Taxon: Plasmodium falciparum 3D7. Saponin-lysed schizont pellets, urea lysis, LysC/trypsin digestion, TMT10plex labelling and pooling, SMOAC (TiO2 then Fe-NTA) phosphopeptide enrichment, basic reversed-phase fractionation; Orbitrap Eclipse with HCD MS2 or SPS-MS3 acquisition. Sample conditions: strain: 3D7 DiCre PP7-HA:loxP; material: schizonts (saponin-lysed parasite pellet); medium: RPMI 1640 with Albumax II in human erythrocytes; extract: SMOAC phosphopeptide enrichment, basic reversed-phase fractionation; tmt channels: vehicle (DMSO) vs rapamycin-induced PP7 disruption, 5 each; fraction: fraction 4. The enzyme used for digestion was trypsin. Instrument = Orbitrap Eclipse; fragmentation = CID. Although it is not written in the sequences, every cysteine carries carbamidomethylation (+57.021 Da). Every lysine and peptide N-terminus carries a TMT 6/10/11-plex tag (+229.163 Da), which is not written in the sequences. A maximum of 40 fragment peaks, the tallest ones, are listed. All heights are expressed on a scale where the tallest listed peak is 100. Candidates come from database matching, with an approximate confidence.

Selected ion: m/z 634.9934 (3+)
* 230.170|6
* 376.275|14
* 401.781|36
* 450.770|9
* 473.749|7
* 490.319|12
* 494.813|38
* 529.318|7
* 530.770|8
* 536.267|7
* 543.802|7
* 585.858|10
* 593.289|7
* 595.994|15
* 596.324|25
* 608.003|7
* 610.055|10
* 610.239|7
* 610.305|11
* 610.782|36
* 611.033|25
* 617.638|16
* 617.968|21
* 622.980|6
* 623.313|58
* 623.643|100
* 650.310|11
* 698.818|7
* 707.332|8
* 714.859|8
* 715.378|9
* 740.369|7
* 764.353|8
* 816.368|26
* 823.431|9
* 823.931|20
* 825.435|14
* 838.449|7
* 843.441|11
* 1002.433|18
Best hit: NEELQNNNNNNK (90%)
Modified residues: only the fixed ones | Precursor mass error: -0.7 ppm | Explained intensity: 12% | Cleavages seen: 5 of 11 | Source protein: Proline--tRNA ligase (proRS, Q8I5R7) | Residues: 199-210 | Taxon: Plasmodium falciparum | Observed mass: 1901.958 Da
Labelled peaks:
ion	m/z
whole tag	230.170
y(1)	376.275
y(6) 2+	473.749
y(2)	490.319
y(7) 2+	530.770
b(4)	715.378
b(5)-H2O	825.435
b(5)	843.441